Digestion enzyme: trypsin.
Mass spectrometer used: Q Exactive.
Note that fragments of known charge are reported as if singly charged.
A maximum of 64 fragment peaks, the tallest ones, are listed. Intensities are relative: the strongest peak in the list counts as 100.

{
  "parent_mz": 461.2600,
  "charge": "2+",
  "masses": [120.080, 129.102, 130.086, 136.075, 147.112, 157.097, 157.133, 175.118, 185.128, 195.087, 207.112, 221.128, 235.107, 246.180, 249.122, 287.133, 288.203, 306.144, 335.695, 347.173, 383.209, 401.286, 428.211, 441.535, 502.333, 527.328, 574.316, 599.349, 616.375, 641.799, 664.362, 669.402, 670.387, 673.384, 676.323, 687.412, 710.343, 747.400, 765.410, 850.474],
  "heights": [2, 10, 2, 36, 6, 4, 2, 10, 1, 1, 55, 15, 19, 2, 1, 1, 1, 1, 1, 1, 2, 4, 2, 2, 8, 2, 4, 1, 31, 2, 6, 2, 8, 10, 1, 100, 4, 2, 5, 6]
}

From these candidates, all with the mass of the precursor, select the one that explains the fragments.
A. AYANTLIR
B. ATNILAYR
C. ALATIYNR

A: AYANTLIR. A count of matched b and y ions gives 10 for A, 4 for B and 4 for C.

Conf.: confident
Annotated peaks: 136.08 [imm(Y)], 175.12 [y1], 207.11 [a2], 235.11 [b2], 287.13 [internal ANT], 288.20 [y2], 306.14 [b3], 335.70 [y6-NH3++], 401.29 [y3], 502.33 [y4], 599.35 [y5-NH3], 616.38 [y5], 669.40 [y6-H2O], 670.39 [y6-NH3], 687.41 [y6], 747.40 [b7], 850.47 [y7]